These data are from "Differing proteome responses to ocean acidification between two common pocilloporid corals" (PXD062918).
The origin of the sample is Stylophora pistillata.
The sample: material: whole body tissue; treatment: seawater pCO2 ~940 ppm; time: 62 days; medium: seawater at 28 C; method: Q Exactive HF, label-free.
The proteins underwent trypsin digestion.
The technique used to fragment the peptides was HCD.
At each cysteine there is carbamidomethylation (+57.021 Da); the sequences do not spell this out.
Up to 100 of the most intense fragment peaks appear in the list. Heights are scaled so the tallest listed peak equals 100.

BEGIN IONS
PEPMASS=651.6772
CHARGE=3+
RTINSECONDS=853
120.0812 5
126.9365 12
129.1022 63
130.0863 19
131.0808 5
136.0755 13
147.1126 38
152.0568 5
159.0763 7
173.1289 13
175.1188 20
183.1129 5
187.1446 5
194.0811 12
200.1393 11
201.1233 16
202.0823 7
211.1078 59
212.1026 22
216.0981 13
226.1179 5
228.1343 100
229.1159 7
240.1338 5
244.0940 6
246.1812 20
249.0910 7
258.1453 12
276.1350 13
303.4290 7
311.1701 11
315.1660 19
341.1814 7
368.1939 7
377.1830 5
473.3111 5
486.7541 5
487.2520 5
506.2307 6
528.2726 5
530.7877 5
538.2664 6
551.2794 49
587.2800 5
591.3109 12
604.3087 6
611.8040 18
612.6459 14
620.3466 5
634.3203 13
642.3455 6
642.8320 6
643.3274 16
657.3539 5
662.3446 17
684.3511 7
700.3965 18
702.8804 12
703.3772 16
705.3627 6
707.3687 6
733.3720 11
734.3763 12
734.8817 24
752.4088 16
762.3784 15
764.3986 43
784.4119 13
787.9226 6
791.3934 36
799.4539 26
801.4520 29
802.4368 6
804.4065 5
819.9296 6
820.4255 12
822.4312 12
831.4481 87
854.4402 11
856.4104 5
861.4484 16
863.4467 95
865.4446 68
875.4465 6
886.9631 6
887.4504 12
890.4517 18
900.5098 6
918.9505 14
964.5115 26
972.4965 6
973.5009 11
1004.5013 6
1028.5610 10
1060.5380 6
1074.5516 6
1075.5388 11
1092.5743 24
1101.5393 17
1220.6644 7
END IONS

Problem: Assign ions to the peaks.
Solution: {"147.11": "y1", "246.18": "y2", "173.13": "y3++", "473.31": "y5", "620.35": "y6", "707.37": "y7", "764.40": "y8", "865.44": "y9", "964.51": "y10", "1092.57": "y11", "1220.66": "y12", "684.35": "y13++", "734.88": "y14++", "784.41": "y15++", "819.93": "y16++", "863.45": "y17++", "228.13": "b2", "315.17": "b3", "861.45": "b8", "129.10": "y1-H2O", "130.09": "y1-NH3", "700.40": "y8-CH4SO", "900.51": "y10-CH4SO", "1074.55": "y11-H2O", "1075.54": "y11-NH3", "702.88": "y14-CH4SO++", "752.41": "y15-CH4SO++", "831.45": "y17-CH4SO++", "211.11": "b2-NH3", "368.19": "b4-H2O", "200.14": "a2", "131.08": "internal SA-CO", "159.08": "internal SA", "183.11": "internal VT-H2O", "201.12": "internal VT", "216.10": "internal QS", "240.13": "internal SAV-H2O", "249.09": "internal TM[+15.9949]", "258.15": "internal SAV", "276.14": "internal M[+15.9949]K", "377.18": "internal TM[+15.9949]K", "703.38": "y14-CH4SO++ iso1", "820.43": "y16++ iso1"}

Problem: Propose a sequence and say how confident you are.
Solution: {"VQSAVTM[+15.9949]KQVTGSM[+15.9949]AGVVK": "secure, 99%"}

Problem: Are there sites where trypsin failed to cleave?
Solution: 1 (after K8).

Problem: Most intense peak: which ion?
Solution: m/z: 228.1343 | Ion: b2 | Description: the first 2 residues (VQ), charge 1+

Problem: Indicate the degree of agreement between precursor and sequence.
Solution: Expected m/z 651.6763; deviation +1.4 ppm.

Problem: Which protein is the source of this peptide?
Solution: Charged multivesicular body protein 1b (chmp1b, A0A2B4SZW9), residues 80 to 98.